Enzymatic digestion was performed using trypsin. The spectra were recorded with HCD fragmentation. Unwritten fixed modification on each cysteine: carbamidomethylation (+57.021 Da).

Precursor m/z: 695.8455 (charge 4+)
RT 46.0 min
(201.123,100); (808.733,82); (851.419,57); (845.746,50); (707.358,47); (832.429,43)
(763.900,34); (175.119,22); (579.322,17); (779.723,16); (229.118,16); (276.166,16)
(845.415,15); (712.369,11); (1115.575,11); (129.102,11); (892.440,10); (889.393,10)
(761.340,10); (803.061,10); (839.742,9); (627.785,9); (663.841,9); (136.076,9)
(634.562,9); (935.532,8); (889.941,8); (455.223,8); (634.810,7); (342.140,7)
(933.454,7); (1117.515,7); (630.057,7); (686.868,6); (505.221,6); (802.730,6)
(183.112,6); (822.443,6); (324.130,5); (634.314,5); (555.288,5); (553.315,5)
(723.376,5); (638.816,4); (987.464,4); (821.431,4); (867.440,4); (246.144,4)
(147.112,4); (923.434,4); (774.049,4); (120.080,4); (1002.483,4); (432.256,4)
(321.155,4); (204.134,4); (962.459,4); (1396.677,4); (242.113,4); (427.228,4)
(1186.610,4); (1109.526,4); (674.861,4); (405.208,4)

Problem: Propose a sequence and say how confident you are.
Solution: DLQSSDRLSN(deam)HISSLFREDQIYR
Posterior probability: 99%

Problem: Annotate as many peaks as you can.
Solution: 120.080 -> immonium F, 136.076 -> immonium Y, 175.119 -> y1, 201.123 -> a2, 229.118 -> b2, 321.155 -> y2-NH3, 555.288 -> y13+++, 579.322 -> y4, 627.785 -> b11++, 638.816 -> y21++++, 663.841 -> y10++, 707.358 -> y11++, 712.369 -> y17+++, 763.900 -> y12++, 779.723 -> y19+++, 808.733 -> y20+++, 832.429 -> y13++, 851.419 -> y21+++, 889.941 -> y14++, 892.440 -> b16-H2O++, 933.454 -> y15++, 962.459 -> y7-NH3, 1002.483 -> b9, 1109.526 -> y8-NH3, 1117.515 -> b10, 1396.677 -> y11-NH3